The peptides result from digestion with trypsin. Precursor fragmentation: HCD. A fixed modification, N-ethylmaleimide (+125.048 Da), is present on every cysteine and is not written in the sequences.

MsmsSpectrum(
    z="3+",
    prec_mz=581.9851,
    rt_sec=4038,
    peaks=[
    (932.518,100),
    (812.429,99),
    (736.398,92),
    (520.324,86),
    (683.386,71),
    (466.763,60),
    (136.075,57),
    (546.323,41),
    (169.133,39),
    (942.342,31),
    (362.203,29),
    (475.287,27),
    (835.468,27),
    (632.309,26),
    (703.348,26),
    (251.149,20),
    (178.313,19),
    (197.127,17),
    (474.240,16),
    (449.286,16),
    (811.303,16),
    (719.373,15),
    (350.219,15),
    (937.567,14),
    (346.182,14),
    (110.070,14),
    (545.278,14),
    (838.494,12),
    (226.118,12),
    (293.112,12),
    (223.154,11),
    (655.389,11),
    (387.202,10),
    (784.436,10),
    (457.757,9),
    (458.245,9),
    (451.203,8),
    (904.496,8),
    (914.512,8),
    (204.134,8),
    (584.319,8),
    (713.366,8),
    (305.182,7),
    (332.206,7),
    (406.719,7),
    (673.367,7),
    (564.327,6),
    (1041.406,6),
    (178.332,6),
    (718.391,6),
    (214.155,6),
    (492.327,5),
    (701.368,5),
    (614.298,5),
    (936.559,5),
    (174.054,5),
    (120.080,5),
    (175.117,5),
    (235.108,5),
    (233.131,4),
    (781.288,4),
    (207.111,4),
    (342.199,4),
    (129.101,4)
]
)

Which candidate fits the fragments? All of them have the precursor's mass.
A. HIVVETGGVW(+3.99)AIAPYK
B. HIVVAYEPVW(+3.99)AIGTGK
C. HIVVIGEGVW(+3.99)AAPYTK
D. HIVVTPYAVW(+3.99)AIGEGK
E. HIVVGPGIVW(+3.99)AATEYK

Result: B, HIVVAYEPVW(+3.99)AIGTGK. The number of matched b and y ions is 4 for A, 17 for B, 3 for C, 4 for D and 3 for E.

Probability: 0.90
Annotated peaks: immonium H = 110.070, y1-H2O = 129.101, immonium Y = 136.075, internal PV-CO = 169.133, internal PV = 197.127, y2 = 204.134, internal AY-CO = 207.111, a2 = 223.154, internal AY = 235.108, b2 = 251.149, internal YE = 293.112, y3 = 305.182, b3-H2O = 332.206, b6^2 = 342.199, b3 = 350.219, y4 = 362.203, internal PVW(+3.99) = 387.202, b7^2 = 406.719, b4 = 449.286, y9-H2O^2 = 457.757, y9-NH3^2 = 458.245, y9^2 = 466.763, y5 = 475.287, a5 = 492.327, b5 = 520.324, y6 = 546.323, a6 = 655.389, b6 = 683.386, y7-H2O = 718.391, y7-NH3 = 719.373, y7 = 736.398, a7 = 784.436, b7 = 812.429, y8 = 835.468, y9-H2O = 914.512, y9 = 932.518